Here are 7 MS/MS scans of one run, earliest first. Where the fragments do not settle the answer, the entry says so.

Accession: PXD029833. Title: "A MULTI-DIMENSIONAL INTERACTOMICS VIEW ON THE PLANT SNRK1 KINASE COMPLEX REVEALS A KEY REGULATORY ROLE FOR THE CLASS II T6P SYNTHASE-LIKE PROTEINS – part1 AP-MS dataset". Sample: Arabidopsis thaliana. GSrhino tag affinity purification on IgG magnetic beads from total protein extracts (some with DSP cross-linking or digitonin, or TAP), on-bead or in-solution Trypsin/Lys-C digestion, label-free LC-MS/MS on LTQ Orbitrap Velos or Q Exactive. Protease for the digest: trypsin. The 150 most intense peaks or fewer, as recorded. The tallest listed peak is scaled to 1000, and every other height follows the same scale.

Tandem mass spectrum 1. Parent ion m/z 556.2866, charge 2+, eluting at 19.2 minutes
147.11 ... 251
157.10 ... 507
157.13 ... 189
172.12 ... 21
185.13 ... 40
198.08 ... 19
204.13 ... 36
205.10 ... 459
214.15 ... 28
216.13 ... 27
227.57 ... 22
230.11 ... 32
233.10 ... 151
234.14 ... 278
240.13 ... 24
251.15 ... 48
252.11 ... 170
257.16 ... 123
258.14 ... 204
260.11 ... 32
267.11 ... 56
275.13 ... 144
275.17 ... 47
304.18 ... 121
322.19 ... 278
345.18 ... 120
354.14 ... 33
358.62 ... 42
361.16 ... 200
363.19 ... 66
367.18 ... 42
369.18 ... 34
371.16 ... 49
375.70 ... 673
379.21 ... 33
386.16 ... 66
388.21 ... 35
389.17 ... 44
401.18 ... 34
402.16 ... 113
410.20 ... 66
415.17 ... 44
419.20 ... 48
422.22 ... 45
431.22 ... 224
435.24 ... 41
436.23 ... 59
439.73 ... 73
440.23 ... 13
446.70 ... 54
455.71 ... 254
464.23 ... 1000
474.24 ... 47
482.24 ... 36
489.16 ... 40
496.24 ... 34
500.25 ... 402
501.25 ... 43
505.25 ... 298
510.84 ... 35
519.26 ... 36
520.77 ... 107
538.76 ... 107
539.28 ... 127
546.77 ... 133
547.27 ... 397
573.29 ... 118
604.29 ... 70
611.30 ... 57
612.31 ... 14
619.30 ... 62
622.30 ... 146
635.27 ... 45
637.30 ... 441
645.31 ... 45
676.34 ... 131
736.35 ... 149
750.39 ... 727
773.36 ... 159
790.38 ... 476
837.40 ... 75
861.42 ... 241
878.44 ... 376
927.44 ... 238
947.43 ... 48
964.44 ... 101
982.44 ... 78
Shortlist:
#1 ALHNHYTQK: confident, 99%
Molecular formula: C49H74N16O14; Precursor mass error: +1.4 ppm; Specificity: one end was not made by the enzyme; Order not fixed by the main ion series: none
Fragment assignments:
ion	m/z
y1	147.11
y2	275.17
y4	539.28
y5	676.34
y6	790.38
y7	927.44
y7²⁺	464.23
y8²⁺	520.77
b2	185.13
b3	322.19
b4	436.23
b5	573.29
b6	736.35
b7	837.40
b7²⁺	419.20
y2-H2O	257.16
y2-NH3	258.14
y6-NH3	773.36
y7-NH3²⁺	455.71
b3-H2O	304.18
b7-H2O²⁺	410.20
b8-H2O	947.43
b8-H2O²⁺	474.24
a2	157.13
int. HNH	389.17
int. NHY	415.17

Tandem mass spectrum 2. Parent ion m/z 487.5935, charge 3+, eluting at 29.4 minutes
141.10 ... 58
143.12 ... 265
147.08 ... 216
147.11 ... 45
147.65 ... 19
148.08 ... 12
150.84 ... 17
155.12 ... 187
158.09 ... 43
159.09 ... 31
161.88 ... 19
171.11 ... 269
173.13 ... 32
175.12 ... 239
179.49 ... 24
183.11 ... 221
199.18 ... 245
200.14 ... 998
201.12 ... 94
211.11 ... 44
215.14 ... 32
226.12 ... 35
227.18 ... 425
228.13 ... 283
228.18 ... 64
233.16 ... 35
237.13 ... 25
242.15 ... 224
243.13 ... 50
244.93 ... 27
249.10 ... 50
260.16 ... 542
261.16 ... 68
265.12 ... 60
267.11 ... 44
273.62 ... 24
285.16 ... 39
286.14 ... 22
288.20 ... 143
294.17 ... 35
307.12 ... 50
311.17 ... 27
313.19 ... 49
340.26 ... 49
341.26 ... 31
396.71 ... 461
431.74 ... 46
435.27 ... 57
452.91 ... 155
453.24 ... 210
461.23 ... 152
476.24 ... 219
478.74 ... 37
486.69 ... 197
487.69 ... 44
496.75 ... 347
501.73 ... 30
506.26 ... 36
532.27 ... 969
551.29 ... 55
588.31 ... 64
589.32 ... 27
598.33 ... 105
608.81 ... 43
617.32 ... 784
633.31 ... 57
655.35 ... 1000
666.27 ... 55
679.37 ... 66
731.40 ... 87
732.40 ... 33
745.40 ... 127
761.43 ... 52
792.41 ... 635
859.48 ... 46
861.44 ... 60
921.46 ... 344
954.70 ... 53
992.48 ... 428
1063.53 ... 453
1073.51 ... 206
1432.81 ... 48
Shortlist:
#1 NLGIAAEHGYFIR: tentative, 50%
#2 NLGLAAEHGYFIR: tentative, 50%
Fragment assignments, taking the likeliest candidate:
ion	m/z
y1	175.12
y2	288.20
y3	435.27
y4	598.33
y5	655.35
y6	792.41
y6²⁺	396.71
y7	921.46
y7²⁺	461.23
y8	992.48
y8²⁺	496.75
y9	1063.53
y9²⁺	532.27
y11²⁺	617.32
b2	228.13
b3	285.16
y1-NH3	158.09
b2-NH3	211.11
a2	200.14
int. LG-CO	143.12
int. LG	171.11
int. FI-CO	233.16
int. GIA	242.15
int. EH-H2O	249.10
int. FI	261.16
int. EH	267.11
int. GIAA	313.19

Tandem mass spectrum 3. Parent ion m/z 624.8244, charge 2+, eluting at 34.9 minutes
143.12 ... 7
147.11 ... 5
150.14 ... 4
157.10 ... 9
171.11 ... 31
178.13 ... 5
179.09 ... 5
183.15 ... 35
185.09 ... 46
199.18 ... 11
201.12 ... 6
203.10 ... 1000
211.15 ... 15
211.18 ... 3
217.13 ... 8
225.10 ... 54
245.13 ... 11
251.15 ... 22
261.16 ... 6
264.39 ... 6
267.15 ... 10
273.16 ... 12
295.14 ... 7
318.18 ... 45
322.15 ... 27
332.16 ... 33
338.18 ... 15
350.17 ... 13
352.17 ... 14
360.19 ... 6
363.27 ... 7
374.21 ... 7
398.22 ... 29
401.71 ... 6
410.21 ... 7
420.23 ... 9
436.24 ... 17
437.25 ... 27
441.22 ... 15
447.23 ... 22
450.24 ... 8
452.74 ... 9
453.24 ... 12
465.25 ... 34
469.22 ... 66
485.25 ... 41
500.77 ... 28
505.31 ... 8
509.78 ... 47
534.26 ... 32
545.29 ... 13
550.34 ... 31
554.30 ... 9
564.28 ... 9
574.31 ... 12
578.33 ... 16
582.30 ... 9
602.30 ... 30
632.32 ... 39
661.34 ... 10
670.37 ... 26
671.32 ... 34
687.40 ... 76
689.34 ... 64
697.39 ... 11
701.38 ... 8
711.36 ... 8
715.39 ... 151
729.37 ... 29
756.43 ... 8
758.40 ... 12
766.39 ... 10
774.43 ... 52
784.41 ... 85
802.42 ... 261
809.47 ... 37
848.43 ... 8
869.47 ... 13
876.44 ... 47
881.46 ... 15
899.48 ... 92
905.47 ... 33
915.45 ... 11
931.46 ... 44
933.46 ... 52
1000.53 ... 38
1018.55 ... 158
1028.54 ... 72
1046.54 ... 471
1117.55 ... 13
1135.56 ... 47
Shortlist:
#1 LGFFLHSPFPS: confident, 99%
Molecular formula: C63H85N13O14; Precursor mass error: +0.3 ppm; Specificity: one end was not made by the enzyme; Order not fixed by the main ion series: P10-S11
Fragment assignments:
ion	m/z
y2	203.10
y3	350.17
y4	447.23
y5	534.26
y6	671.32
y7	784.41
y8	931.46
y10	1135.56
b2	171.11
b3	318.18
b4	465.25
b5	578.33
b6	715.39
b7	802.42
b7²⁺	401.71
b8	899.48
b8²⁺	450.24
b9	1046.54
y2-H2O	185.09
y3-H2O	332.16
y7-H2O	766.39
y10-H2O	1117.55
b6-H2O	697.39
b8-H2O	881.46
b9-H2O	1028.54
a2	143.12
a4	437.25
a5	550.34
a6	687.40
a7	774.43
a9	1018.55
int. PF-CO	217.13
int. HS	225.10
int. PF	245.13
int. LH	251.15
int. FL	261.16
int. FF-CO	267.15
int. FF	295.14
int. HSP	322.15
int. LHS	338.18
int. GFF	352.17
int. FLH	398.22
int. HSPF	469.22
int. FLHS	485.25
int. FFLH	545.29

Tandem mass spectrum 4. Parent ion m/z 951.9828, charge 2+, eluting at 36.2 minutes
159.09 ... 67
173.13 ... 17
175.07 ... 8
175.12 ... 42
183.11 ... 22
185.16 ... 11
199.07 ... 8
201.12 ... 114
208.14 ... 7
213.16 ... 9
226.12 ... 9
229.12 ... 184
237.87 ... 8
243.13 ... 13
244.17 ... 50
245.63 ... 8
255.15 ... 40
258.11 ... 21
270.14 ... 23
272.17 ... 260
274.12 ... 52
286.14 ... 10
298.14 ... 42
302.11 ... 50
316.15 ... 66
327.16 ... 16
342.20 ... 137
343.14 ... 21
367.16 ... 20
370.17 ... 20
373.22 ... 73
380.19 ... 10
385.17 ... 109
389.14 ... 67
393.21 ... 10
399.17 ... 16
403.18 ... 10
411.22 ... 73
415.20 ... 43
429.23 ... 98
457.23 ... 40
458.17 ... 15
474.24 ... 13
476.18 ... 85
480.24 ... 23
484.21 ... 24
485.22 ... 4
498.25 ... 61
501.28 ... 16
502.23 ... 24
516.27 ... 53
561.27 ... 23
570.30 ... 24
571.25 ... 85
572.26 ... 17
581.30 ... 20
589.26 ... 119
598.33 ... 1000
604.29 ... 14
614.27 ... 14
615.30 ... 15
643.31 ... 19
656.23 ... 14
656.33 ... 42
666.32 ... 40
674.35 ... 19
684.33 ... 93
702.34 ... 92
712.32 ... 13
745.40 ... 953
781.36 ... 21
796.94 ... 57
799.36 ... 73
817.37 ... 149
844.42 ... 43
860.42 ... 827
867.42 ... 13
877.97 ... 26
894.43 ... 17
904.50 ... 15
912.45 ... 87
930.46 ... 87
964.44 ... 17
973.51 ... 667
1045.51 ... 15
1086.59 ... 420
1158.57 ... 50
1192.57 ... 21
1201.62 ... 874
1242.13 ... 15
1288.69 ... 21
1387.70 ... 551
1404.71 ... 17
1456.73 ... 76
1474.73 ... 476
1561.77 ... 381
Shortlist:
#1 LDLSSWDLLDFPQTPR: confident, 99%
Molecular formula: C87H131N21O27; Precursor mass error: -0.7 ppm; Specificity: one end was not made by the enzyme; Order not fixed by the main ion series: L1-D2
Fragment assignments:
ion	m/z
y1	175.12
y2	272.17
y3	373.22
y4	501.28
y5	598.33
y6	745.40
y7	860.42
y8	973.51
y9	1086.59
y10	1201.62
y11	1387.70
y12	1474.73
y13	1561.77
b2	229.12
b3	342.20
b4	429.23
b5	516.27
b6	702.34
b7	817.37
b8	930.46
b10	1158.57
y2-NH3	255.15
y5-NH3	581.30
y12-H2O	1456.73
b4-H2O	411.22
b5-H2O	498.25
b6-H2O	684.33
b7-H2O	799.36
b8-H2O	912.45
a2	201.12
a6	674.35
int. SS	175.07
int. PQ	226.12
int. SW	274.12
int. DLS-H2O	298.14
int. WD	302.11
int. DLS	316.15
int. PQT	327.16
int. SWD	389.14
int. WDL	415.20
int. DLLD	457.23
int. SSWD	476.18
int. SWDL	502.23
imm W	159.09

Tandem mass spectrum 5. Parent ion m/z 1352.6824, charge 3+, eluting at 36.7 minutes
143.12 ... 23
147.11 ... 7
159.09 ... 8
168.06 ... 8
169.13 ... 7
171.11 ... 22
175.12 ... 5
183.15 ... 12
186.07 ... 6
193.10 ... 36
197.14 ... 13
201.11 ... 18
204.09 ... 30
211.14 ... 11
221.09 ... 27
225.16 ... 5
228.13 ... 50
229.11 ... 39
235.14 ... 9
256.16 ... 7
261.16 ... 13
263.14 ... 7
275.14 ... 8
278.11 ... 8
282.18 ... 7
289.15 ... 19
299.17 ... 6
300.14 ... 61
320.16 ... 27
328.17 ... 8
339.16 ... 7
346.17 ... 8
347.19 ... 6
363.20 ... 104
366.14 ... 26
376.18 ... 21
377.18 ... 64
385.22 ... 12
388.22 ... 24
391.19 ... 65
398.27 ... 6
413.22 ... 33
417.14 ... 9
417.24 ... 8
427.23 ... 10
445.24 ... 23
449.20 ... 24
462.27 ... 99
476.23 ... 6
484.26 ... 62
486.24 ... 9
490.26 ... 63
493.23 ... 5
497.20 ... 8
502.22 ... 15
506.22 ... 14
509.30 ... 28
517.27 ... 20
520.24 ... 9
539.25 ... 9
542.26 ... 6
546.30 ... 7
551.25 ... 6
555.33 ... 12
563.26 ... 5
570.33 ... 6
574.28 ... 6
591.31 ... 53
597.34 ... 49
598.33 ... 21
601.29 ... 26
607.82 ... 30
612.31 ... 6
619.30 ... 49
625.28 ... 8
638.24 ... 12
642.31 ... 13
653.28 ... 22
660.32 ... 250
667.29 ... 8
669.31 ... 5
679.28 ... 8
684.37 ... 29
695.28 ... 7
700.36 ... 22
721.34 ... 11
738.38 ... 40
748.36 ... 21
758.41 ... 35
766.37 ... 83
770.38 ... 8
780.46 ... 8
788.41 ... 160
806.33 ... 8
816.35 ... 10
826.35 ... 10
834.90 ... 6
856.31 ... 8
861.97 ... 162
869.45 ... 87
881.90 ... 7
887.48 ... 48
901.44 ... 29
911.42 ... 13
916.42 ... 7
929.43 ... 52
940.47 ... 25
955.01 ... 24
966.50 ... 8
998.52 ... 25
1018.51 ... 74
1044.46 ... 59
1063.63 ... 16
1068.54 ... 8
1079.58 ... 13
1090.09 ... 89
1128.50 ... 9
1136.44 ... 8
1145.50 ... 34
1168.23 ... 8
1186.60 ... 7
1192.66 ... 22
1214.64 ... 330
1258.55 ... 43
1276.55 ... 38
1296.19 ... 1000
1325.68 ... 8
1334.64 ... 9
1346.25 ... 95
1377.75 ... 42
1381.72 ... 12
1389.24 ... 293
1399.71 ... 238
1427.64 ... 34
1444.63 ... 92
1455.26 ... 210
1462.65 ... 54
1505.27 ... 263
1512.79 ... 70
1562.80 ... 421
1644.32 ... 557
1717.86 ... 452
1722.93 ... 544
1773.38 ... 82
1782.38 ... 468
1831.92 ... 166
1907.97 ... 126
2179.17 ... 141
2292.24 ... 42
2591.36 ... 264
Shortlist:
#1 GIGYVEFYDTMSVPMAIALSGQPLLGQPVMVKPSEAEK picked at isotope +3: confident, 99%
Molecular formula: C183H290N42O55S3; Order not fixed by the main ion series: G1-I2, S12-V13, P14-A16, A18-Q22, P23-L24, G26-Q27, P28-V29, A36-E37
Fragment assignments:
ion	m/z
y1	147.11
y3	347.19
y4	476.23
y5	563.26
y6	660.32
y7	788.41
y8	887.48
y9	1018.51
y11	1214.64
y11²⁺	607.82
y13	1399.71
y13²⁺	700.36
y14	1512.79
y16	1722.93
y16²⁺	861.97
y21	2179.17
y21²⁺	1090.09
y22	2292.24
y25	2591.36
y25²⁺	1296.19
y27²⁺	1389.24
y29²⁺	1505.27
y30²⁺	1562.80
y31²⁺	1644.32
y32²⁺	1717.86
y33²⁺	1782.38
y34²⁺	1831.92
b2	171.11
b3	228.13
b4	391.19
b5	490.26
b6	619.30
b7	766.37
b8	929.43
b9	1044.46
b10	1145.50
b11	1276.55
b13	1462.65
y6-H2O	642.31
y12-NH3	1325.68
y13-H2O	1381.72
y33-H2O²⁺	1773.38
b6-H2O	601.29
b7-H2O	748.36
b8-H2O	911.42
b11-H2O	1258.55
b13-H2O	1444.63
a2	143.12
a4	363.20
a5	462.27
a6	591.31
a7	738.38
a8	901.44
int. PL-CO	183.15
int. GY-CO	193.10
int. PL	211.14
int. GY	221.09
int. YV-CO	235.14
int. AIA	256.16
int. YV	263.14
int. LGQ	299.17
int. PMA	300.14
int. GYV	320.16
int. VEF	376.18
int. PMAI	413.22
int. PVMV	427.23
int. GYVE	449.20
int. PMAIA	484.26
int. PLLGQ	509.30
int. YVEF	539.25
int. PVMVK	555.33
int. PMAIAL	597.34

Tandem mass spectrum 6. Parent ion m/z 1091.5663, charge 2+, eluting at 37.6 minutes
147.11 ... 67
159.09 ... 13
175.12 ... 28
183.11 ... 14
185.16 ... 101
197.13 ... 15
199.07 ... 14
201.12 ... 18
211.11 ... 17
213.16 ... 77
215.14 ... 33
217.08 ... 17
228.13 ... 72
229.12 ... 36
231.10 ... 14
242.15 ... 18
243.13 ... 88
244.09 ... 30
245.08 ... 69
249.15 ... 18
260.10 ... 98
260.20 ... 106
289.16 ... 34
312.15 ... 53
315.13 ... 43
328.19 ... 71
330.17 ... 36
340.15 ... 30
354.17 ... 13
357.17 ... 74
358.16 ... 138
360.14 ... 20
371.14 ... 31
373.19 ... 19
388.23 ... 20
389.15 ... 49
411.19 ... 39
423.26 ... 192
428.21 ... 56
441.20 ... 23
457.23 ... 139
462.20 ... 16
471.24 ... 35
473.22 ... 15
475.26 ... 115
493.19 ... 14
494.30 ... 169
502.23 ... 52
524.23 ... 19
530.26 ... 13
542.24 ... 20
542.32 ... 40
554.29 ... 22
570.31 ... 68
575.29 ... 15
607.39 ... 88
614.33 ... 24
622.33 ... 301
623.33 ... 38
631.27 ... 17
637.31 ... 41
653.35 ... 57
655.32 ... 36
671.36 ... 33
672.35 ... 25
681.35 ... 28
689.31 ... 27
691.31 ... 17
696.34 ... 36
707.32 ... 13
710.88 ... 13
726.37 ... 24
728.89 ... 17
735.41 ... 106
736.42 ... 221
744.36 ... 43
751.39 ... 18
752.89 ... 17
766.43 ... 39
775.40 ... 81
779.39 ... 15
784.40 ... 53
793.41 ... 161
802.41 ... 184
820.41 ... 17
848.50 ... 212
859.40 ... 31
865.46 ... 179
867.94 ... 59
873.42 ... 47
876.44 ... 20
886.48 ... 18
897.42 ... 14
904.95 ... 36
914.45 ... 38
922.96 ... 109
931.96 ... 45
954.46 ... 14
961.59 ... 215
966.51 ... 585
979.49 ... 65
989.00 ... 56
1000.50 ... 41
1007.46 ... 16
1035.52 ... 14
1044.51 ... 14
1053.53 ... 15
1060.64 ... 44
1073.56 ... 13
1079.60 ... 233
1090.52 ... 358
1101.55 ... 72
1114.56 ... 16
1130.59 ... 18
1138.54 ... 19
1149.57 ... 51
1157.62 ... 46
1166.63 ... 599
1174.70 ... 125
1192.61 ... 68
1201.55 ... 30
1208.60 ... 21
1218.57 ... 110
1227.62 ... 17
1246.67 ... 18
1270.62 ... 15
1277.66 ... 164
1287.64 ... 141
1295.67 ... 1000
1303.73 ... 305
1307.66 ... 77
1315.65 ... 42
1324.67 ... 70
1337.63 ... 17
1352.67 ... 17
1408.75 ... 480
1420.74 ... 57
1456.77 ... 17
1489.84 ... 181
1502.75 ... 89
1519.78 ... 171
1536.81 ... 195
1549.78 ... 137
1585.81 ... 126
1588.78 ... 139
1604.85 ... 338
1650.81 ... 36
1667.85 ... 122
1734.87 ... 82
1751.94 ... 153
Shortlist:
#1 LNEAFDSVENVILIFSVNR picked at isotope +3: tentative, 55%
#2 LN[Deamidated]EAFDSVENVILIFSVNR picked at isotope +2: doubtful, 30%
Fragment assignments, taking the likeliest candidate:
ion	m/z
y1	175.12
y2	289.16
y3	388.23
y4	475.26
y5	622.33
y6	735.41
y7	848.50
y8	961.59
y9	1060.64
y10	1174.70
y11	1303.73
y13	1489.84
y14	1604.85
y15	1751.94
b2	228.13
b3	357.17
b4	428.21
b5	575.29
b11	1218.57
y13-H2O²⁺	736.42
y15-NH3	1734.87
y15-NH3²⁺	867.94
b2-NH3	211.11
b3-NH3	340.15
b4-NH3	411.19
b11-NH3	1201.55
int. NEA	315.13
int. NEAF	462.20
y5 iso1	623.33

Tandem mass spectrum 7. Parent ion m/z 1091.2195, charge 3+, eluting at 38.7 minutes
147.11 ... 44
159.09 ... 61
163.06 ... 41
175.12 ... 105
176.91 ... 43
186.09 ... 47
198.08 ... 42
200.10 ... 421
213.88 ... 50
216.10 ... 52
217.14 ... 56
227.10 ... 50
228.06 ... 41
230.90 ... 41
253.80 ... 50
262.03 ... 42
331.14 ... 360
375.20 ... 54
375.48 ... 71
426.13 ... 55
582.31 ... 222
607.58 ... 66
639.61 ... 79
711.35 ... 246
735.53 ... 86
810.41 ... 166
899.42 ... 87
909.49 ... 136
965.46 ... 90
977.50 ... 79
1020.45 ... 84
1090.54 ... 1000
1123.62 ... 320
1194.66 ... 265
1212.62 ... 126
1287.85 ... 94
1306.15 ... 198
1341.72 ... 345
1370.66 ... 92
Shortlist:
#1 AQMIESGEGIDWGLGEALAFATLVVEGNHVR picked at isotope +2: fairly confident, 90%
Molecular formula: C144H225N39O46S; Order not fixed by the main ion series: A1-Q2, I4-E8, G9-A19, T22-L23, G27-V30
Fragment assignments:
ion	m/z
y1	175.12
y5	582.31
y6	711.35
y7	810.41
y8	909.49
y10	1123.62
y11	1194.66
y12	1341.72
y23²⁺	1212.62
b2	200.10
b3	331.14
prec³⁺	1090.54
imm W	159.09